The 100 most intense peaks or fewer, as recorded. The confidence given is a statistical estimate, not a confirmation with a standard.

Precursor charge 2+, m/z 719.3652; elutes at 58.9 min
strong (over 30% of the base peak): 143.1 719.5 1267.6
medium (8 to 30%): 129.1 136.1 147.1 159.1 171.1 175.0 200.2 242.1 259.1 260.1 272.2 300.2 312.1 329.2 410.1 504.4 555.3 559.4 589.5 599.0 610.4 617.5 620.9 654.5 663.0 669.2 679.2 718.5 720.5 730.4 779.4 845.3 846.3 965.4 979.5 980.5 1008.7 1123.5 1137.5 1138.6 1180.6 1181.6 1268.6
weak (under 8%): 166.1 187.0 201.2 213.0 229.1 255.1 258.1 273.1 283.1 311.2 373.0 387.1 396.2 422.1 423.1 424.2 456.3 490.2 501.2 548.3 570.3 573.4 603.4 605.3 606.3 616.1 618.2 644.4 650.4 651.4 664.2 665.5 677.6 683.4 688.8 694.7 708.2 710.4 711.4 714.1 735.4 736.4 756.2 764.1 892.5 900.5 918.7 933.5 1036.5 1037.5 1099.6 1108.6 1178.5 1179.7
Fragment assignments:
| m/z | ion |
|---|---|
| 136.1 | imm. Y |
| 143.1 | a2 |
| 171.1 | b2 |
| 175.0 | y1 |
| 258.1 | b3 |
| 504.4 | y4 |
| 617.5 | y5 |
| 708.2 | b7 |
| 710.4 | precursor-H2O 2+ |
| 730.4 | y6 |
| 845.3 | y7 |
| 846.3 | y7 M+1 |
| 1008.7 | y8 |
| 1123.5 | y9 |
| 1180.6 | y10 |
| 1181.6 | y10 M+1 |
| 1267.6 | y11 |
| 1268.6 | y11 M+1 |
Call: AVSGDYDLITLDR
Est. probability: 99%
Molecular formula: C62H100N16O23
Calculated mass: 1436.7147 Da
Precursor mass error: +0.8 ppm
Backbone bonds with an ion: 9 of 12
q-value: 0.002
Order not shown by the fragments: A1-V2, T10-D12

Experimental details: Digestion protease: trypsin. Note that the data were acquired on Orbitrap Fusion with HCD fragmentation. Low-resolution MS/MS; allow 0.5 m/z on fragment masses.